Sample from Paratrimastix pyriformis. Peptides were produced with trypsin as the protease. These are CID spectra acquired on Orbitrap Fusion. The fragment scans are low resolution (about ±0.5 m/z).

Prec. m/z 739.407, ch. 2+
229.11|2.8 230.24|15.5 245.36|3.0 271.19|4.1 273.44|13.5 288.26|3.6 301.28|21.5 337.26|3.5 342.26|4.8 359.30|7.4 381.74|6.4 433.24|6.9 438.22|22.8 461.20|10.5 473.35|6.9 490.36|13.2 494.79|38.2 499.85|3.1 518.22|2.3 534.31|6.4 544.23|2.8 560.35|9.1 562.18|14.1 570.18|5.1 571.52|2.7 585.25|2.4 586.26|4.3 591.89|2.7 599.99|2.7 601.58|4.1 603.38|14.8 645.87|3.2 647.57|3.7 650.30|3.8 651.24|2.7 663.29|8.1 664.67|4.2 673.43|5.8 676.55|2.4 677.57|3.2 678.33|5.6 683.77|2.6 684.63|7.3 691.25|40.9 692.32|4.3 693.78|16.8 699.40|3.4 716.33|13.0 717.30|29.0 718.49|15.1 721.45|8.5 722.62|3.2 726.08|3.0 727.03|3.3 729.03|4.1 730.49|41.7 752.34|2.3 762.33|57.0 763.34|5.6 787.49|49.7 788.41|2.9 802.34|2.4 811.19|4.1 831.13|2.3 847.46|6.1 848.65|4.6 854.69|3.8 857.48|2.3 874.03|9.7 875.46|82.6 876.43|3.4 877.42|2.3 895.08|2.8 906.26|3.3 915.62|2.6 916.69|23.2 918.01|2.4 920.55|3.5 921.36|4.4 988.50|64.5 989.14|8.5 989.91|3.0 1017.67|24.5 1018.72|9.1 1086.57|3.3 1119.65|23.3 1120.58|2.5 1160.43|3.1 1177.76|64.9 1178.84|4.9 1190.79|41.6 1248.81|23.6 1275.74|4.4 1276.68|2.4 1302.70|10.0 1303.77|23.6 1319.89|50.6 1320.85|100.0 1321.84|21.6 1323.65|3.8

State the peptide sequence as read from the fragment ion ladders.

Taking the precursor at m/z 739.407 with its charge of 2+, we get a neutral mass of 1476.799 Da.

Reading from the C-terminal end, the y series starts at water plus a proton (19.018):
y2 288.26: +269.24 = a gap (could be L/I + R, in either order)
y3 359.30: +71.04 = A
y4 490.36: +131.06 = M
y5 603.38: +113.02 = L/I
y6 716.33: +112.95 = L/I
y7 787.49: +71.16 = A
y8 916.69: +129.20 = E
y9 1017.67: +100.98 = T
y10 1177.76: +160.09 = C(+57.02)
Taking the last y ion from MH+ leaves 300.05 = A with the terminal +229.16

For the b series, read from the N-terminus and start from a proton (1.007):
b1 301.28: +300.27 = A with the terminal +229.16
b2 461.20: +159.92 = C(+57.02)
b3 562.18: +100.98 = T
b4 691.25: +129.07 = E
b5 762.33: +71.08 = A
b6 875.46: +113.13 = L/I
b7 988.50: +113.04 = L/I
b8 1119.65: +131.15 = M
b9 1190.79: +71.14 = A
b10 1303.77: +112.98 = L/I
Taking water and the last b ion from MH+ leaves 156.03 = R

So the match is [TMT6plex]-AC[Carbamidomethyl]TEAILMALR, and its mass works out to 1476.800 Da. These steps cannot tell L from I.

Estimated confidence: 99%
Peak assignments:
875.46 → b6
1177.76 → y10
988.50 → b7
762.33 → b5
787.49 → y7
730.49 → precursor-H2O++
1190.79 → b9
691.25 → b4
1017.67 → y9
1303.77 → b10
1119.65 → b8
916.69 → y8
301.28 → b1
603.38 → y5
562.18 → b3
273.44 → a1
490.36 → y4
716.33 → y6
461.20 → b2
1018.72 → y9 iso1
663.29 → a4
359.30 → y3
473.35 → y4-NH3
433.24 → a2
534.31 → a3
673.43 → b4-H2O
763.34 → b5 iso1
1178.84 → y10 iso1
342.26 → y3-NH3
692.32 → b4 iso1
271.19 → y2-NH3
288.26 → y2
876.43 → b6 iso1
788.41 → y7 iso1
544.23 → b3-H2O
1120.58 → b8 iso1
857.48 → b6-H2O